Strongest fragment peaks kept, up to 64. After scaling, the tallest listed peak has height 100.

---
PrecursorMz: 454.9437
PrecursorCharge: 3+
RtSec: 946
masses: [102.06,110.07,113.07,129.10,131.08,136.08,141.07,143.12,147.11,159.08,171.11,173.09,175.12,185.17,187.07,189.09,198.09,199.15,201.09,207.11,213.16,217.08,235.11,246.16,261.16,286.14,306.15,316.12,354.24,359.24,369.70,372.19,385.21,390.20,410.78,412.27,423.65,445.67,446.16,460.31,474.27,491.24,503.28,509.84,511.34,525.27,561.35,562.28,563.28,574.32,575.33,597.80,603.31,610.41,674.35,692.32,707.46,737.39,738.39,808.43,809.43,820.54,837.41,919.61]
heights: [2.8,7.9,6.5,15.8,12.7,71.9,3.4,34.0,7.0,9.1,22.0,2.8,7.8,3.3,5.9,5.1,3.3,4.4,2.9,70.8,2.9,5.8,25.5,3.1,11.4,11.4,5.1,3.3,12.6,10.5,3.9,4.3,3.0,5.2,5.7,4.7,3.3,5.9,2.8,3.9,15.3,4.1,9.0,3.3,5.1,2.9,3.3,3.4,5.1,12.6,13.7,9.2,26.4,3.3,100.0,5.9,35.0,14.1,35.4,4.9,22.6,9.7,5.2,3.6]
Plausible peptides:
* GTGEVVLPVVHKK - very high
Modified residues: none
Formula: C62H107N17O17
Theoretical neutral mass: 1361.8031 Da
Precursor mass error: +4.5 ppm
Intensity explained: 19%
Backbone bonds with an ion: 9 of 12
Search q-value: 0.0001
Source protein: CobQ/CobB/MinD/ParA nucleotide binding domain-containing protein (C3Y92_20610, A0A4P6HQS3)
Residues: 180-192
Precursor neutral mass: 1361.809 Da
Labelled peaks:
102.06 immonium E
110.07 immonium H
129.10 y1-H2O
131.08 a2
141.07 b2-H2O
147.11 y1
159.08 b2
198.09 b3-H2O
354.24 y6²⁺
410.78 y7²⁺
412.27 y3
460.31 y8²⁺
509.84 y9²⁺
511.34 y4
525.27 b6-H2O
610.41 y5
707.46 y6
820.54 y7
919.61 y8
Likely also present: AYAEDLAR, charge 2, m/z 454.73; its peaks: y1 175.12, b2 235.11, y2 246.16, b3 306.15, y3 359.24, y4 474.27, y5 603.31, y6 674.35, y7 837.41

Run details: Sample details: material: cells; genotype: wild type; treatment: electron donor: methanol; dose: 20 mM; medium: sulfate basal medium with cobalt and vitamin B12; time: mid-exponential phase. Digestion enzyme: trypsin. Mass spectrometer: Orbitrap Exploris 480. Fragmentation method: HCD.